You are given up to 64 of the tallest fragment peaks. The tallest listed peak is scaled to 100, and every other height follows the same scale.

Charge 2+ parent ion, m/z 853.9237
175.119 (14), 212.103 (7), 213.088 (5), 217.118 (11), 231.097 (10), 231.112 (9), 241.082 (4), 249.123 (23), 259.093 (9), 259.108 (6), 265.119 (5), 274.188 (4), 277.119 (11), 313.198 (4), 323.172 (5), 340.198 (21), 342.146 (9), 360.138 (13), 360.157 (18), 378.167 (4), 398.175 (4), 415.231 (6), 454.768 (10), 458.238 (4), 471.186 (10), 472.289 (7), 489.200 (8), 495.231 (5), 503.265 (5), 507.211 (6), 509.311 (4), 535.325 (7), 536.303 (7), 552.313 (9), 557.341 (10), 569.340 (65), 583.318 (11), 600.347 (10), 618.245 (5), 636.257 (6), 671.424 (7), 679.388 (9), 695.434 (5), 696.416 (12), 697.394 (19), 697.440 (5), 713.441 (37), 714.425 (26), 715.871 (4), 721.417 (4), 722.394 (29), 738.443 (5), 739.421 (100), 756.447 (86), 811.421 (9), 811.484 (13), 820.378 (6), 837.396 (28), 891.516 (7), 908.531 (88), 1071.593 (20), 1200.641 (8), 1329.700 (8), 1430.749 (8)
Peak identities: y1 175.119 | a2 249.123 | b2-H2O 259.108 | y2 274.188 | b2 277.119 | PNK internal 340.198 | b3-H2O 360.157 | b3 378.167 | y8++ 454.768 | y4 472.289 | b4-H2O 489.200 | YPNK internal 503.265 | b4 507.211 | y9++ 536.303 | y5-NH3 552.313 | y5 569.340 | b5-H2O 618.245 | b5 636.257 | y6 697.440 | y12++ 715.871 | y7 811.484 | y8-NH3 891.516 | y8 908.531 | y9 1071.593 | y10 1200.641 | y11 1329.700 | y12 1430.749
Peptide: EFTEEYPNKPPTVR
Chance of being right: 99%
Other contenders: none found
Modifications: none | Formula: C77H115N19O25 | Monoisotopic mass: 1705.8312 Da | Precursor mass error: +1.0 ppm | Bond coverage: 11 of 13 | Protein: Ubiquitin-conjugating enzyme E2 A (UBE2A, P49459) | Protein's organism: Homo sapiens | Observed mass: 1705.833 Da

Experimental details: This one is from Homo sapiens. Sample conditions: clinical group: histologically normal; time: adult; material: monocytes; extract: basic reversed-phase peptide fractionation; method: basic reversed-phase fractionation, LTQ Orbitrap Elite; fraction: 26. Fragmentation technique: HCD.